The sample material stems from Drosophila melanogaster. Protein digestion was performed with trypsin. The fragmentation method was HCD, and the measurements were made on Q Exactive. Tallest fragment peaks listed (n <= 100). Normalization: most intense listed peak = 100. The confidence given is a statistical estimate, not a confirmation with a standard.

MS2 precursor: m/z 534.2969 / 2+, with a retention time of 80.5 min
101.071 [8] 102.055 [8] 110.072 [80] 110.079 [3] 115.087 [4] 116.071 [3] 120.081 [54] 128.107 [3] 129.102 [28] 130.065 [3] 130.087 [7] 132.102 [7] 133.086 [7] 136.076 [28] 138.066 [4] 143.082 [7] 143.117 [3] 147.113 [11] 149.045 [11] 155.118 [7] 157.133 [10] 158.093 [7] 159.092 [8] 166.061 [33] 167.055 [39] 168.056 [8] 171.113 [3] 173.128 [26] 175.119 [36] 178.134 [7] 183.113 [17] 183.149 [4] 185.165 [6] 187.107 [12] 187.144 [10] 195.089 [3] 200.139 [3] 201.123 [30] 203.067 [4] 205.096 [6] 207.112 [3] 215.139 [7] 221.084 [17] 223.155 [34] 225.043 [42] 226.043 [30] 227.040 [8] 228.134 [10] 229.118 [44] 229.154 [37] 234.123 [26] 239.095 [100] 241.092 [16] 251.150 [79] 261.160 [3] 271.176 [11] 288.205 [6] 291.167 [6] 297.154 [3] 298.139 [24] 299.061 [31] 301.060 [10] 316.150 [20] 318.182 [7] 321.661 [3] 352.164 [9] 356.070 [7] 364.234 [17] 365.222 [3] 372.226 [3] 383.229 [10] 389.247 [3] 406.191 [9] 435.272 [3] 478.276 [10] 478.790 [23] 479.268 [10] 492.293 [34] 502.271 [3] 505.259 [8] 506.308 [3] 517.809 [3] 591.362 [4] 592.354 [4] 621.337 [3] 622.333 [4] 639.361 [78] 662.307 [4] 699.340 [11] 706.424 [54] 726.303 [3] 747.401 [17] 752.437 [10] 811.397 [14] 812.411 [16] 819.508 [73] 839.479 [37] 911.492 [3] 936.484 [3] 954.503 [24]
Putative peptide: LDSIFGFLR
Reliability: very high, 99%
Not ruled out: none found
Calculated monoisotopic mass: 1066.5811 Da; Error: -1.8 ppm; Explained intensity: 26%; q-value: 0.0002; Measured neutral mass: 1066.579 Da; Peptide ends: one end was not made by the enzyme
Matched peaks: 120.081 [imm F], 158.093 [y1-17], 175.119 [y1], 201.123 [a2], 229.118 [b2], 271.176 [y2-17], 288.205 [y2], 298.139 [b3-18], 316.150 [b3], 318.182 [int(IFG)], 352.164 [int(FGF)], 435.272 [y3], 492.293 [y4], 622.333 [y5-17], 639.361 [y5], 839.479 [y7], 954.503 [y8]